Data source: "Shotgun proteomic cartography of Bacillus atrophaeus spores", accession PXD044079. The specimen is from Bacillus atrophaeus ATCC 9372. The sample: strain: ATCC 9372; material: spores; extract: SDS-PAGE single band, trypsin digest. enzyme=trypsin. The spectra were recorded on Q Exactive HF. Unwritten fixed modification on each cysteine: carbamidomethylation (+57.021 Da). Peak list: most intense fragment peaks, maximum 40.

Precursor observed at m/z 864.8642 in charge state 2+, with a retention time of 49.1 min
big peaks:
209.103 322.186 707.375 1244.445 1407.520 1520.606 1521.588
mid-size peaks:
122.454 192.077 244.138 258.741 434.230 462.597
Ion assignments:
y11: 1407.52
y12: 1520.61
b2: 209.10
b3: 322.19
Best candidate: AHLYCDFNSDETEK
Certainty: about even
Neutral mass: 1727.714 Da